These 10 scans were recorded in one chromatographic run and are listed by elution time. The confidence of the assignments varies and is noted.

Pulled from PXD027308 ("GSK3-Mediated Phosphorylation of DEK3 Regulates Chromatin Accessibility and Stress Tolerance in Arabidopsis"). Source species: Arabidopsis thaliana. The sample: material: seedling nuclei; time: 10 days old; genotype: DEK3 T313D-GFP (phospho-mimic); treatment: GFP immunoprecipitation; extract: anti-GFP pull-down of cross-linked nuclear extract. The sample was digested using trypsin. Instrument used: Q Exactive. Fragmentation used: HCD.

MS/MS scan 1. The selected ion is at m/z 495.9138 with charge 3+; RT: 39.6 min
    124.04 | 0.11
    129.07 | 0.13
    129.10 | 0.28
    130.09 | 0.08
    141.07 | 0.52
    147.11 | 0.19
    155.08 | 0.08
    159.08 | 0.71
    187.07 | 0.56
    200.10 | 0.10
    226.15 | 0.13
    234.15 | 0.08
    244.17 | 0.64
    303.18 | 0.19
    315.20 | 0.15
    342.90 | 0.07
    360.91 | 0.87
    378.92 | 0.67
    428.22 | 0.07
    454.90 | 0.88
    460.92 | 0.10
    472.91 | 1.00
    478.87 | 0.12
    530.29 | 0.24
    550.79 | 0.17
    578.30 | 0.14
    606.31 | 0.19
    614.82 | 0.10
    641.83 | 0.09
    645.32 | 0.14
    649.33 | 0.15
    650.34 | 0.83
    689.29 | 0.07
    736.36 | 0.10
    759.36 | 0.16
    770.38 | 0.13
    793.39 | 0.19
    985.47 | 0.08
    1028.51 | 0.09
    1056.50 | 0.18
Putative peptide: unidentified

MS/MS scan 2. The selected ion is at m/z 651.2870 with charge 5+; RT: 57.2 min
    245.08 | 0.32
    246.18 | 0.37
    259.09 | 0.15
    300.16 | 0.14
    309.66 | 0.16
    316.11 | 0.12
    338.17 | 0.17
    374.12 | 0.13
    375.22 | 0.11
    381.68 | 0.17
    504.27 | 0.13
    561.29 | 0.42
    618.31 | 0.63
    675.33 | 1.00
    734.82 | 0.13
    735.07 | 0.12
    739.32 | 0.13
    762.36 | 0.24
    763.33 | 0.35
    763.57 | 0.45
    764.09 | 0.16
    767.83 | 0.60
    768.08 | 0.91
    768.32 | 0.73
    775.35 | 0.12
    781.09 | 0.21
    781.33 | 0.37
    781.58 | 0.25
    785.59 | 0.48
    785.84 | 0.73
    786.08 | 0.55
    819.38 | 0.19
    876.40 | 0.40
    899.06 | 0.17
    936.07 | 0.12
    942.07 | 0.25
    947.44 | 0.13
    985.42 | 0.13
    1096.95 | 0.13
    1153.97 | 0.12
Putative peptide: LADEEEEEEKKEEDSEKEEAGGSGGGEEVK - 0.90
Chemical formula: C130H206N34O63
Precursor mass error: +0.8 ppm
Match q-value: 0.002
Matched peaks: y2 = 246.18, y3 = 375.22, y4 = 504.27, y5 = 561.29, y6 = 618.31, y6^2 = 309.66, y7 = 675.33, y7^2 = 338.17, y8 = 762.36, y8^2 = 381.68, y9 = 819.38, y10 = 876.40, y11 = 947.44, y16^2 = 775.35, y25^3 = 899.06, y26^3 = 942.07, b3 = 300.16, b13-H2O^2 = 785.84, internal DE = 245.08, internal EE = 259.09, internal ADE = 316.11, internal DEE = 374.12

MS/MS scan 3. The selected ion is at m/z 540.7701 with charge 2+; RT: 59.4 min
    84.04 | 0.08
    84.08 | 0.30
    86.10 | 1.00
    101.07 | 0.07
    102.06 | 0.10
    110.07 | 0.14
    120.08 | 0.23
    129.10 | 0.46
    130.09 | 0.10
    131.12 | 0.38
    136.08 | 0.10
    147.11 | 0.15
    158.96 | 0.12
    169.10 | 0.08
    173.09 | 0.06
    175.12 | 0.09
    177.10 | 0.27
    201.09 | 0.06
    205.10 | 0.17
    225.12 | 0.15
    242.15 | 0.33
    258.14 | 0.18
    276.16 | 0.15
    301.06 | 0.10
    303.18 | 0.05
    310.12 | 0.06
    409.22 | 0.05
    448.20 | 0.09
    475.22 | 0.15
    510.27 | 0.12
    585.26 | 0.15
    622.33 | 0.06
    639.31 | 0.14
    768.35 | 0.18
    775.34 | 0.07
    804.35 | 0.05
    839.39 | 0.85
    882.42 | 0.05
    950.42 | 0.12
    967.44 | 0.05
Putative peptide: LQAEETFSR - 0.99
Chemical formula: C46H73N13O17
Precursor mass error: +0.8 ppm
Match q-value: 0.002
Matched peaks: y1 = 175.12, y3 = 409.22, y4 = 510.27, y5 = 639.31, y6 = 768.35, y7 = 839.39, y8 = 967.44, b2 = 242.15, y8-NH3 = 950.42, y8-H2O^2 = 475.22, b2-NH3 = 225.12, internal AE-CO = 173.09, internal AE = 201.09, immonium E-H2O = 84.04, immonium L/I = 86.10, immonium Q = 101.07, immonium E = 102.06, immonium F = 120.08

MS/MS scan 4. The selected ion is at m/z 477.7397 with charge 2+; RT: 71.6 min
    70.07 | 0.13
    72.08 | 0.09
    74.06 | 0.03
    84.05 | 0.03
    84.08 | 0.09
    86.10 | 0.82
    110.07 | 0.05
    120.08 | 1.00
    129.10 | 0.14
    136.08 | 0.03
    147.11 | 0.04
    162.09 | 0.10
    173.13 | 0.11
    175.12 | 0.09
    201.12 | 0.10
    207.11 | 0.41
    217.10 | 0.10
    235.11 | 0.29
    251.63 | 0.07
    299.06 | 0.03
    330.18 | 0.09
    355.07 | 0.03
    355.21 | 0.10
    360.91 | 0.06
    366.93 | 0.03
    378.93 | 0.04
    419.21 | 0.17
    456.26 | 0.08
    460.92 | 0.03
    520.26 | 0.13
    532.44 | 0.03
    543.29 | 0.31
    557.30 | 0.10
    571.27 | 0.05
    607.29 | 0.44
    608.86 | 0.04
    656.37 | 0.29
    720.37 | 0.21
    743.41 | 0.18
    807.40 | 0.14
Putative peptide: FSLSTPM[+15.9949]R - 0.99
Chemical formula: C41H67N11O13S
Precursor mass error: +0.8 ppm
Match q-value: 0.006
Matched peaks: y1 = 175.12, y3 = 419.21, y4 = 520.26, y5 = 607.29, y6 = 720.37, y7 = 807.40, b2 = 235.11, y3-CH4SO = 355.21, y4-CH4SO = 456.26, y4-H2O^2 = 251.63, y5-CH4SO = 543.29, y6-CH4SO = 656.37, y7-CH4SO = 743.41, b2-H2O = 217.10, b3-H2O = 330.18, a2 = 207.11, internal SL-CO = 173.13, internal SL = 201.12, immonium P = 70.07, immonium T = 74.06, immonium L/I = 86.10, immonium F = 120.08

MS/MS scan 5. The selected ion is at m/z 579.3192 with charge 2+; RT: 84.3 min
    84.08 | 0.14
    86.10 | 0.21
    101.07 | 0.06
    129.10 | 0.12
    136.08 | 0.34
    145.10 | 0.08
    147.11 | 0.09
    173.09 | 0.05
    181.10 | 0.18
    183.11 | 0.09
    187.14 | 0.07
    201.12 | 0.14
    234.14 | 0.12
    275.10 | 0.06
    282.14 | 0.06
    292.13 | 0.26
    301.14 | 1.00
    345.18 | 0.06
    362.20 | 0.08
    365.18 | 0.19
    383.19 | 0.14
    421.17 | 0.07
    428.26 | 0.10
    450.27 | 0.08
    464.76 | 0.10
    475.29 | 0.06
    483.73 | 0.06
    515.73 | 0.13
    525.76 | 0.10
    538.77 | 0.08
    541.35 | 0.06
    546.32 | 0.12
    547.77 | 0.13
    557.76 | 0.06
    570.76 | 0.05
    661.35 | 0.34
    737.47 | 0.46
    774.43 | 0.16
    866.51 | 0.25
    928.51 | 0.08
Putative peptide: none found

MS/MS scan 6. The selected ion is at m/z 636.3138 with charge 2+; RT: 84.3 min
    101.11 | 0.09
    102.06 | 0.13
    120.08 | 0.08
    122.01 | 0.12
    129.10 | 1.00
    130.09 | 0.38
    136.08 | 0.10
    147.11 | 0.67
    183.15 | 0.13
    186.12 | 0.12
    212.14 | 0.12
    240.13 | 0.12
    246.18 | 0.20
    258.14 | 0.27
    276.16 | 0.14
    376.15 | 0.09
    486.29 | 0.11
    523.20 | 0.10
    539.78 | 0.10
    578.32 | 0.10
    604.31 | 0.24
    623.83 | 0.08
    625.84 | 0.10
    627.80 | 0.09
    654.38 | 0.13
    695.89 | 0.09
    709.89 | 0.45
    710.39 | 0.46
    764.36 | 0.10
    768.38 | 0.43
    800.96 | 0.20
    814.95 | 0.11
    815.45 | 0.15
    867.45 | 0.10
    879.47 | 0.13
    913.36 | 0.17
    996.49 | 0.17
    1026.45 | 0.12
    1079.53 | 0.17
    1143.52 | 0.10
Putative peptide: KM[+15.9949]EVPYC[+45.9877]IVK - 0.90
Matched peaks: y1 = 147.11, y2 = 246.18, y6 = 768.38, y7 = 867.45, y8 = 996.49, y9 = 1143.52, b6 = 764.36, b7 = 913.36, b8 = 1026.45, y1-H2O = 129.10, y1-NH3 = 130.09, y9-CH4SO = 1079.53, b2-CH4SO = 212.14, a1 = 101.11, prec-CH4SO^2 = 604.31, prec-NH3^2 = 627.80, internal M[+15.9949]EV = 376.15, internal PYC[+45.9877]I = 523.20, immonium E = 102.06, immonium Y = 136.08

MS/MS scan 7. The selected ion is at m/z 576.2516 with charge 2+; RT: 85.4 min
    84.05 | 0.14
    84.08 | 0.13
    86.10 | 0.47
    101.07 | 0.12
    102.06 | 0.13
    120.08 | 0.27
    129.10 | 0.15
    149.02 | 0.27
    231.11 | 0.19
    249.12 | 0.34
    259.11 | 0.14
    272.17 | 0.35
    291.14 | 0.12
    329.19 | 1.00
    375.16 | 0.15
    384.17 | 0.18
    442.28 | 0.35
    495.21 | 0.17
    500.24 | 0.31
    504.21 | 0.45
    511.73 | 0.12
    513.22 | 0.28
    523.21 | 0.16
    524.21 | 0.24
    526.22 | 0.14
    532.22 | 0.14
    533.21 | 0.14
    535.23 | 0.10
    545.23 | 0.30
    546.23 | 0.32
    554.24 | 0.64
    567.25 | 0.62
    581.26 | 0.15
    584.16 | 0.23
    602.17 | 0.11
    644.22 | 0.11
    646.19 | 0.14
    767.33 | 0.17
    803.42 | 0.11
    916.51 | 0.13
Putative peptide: not identified

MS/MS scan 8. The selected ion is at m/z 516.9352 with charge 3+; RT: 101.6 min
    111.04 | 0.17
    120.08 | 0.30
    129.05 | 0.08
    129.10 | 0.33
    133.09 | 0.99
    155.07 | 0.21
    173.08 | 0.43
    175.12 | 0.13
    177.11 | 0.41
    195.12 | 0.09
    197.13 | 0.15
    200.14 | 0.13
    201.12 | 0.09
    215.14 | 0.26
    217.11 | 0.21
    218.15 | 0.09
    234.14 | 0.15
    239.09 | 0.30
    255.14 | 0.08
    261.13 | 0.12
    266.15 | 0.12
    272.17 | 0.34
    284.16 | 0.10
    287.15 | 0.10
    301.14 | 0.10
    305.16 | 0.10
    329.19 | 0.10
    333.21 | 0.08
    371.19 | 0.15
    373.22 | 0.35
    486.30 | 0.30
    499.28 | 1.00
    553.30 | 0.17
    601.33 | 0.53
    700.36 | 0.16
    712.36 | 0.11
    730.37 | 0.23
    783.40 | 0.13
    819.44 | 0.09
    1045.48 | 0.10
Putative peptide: ELAKEFTEDLTPR - 0.99
Chemical formula: C68H109N17O24
Precursor mass error: +0.4 ppm
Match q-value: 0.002
Matched peaks: y1 = 175.12, y2 = 272.17, y3 = 373.22, y4 = 486.30, y5 = 601.33, y6 = 730.37, y2-NH3 = 255.14, y6-H2O = 712.36, b5-H2O = 553.30, b6-H2O = 700.36, b9-H2O = 1045.48, a2 = 215.14, immonium F = 120.08

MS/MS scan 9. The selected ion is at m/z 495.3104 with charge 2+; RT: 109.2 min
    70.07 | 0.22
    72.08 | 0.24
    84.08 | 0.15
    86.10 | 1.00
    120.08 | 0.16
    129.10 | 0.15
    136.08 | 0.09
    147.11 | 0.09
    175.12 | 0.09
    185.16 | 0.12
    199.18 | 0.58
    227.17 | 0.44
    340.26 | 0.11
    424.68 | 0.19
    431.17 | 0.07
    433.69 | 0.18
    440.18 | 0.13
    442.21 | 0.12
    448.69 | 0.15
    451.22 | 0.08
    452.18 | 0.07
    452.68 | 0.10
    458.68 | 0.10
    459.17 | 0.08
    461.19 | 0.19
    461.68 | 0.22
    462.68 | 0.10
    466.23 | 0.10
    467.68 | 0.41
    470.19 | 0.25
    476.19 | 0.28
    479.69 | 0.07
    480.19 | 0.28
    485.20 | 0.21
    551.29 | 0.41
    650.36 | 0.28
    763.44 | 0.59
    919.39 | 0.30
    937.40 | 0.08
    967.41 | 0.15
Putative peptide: LILVGVGYR - 0.70
Matched peaks: y1 = 175.12, y5 = 551.29, y6 = 650.36, y7 = 763.44, b2 = 227.17, b3 = 340.26, a2 = 199.18, immonium V = 72.08, immonium L/I = 86.10, immonium Y = 136.08

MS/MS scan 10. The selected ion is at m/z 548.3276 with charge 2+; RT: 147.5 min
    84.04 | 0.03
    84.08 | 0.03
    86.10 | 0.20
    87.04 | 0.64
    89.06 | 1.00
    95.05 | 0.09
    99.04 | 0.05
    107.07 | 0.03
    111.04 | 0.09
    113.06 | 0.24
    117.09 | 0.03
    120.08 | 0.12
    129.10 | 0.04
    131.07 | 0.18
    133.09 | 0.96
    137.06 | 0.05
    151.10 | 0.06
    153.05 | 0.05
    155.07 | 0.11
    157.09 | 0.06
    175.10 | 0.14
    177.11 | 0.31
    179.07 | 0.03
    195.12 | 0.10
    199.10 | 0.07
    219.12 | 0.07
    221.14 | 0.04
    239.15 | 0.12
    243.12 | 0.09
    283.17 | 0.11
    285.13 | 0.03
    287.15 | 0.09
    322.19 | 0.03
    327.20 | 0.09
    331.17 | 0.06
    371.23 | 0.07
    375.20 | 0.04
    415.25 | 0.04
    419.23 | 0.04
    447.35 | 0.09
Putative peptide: none found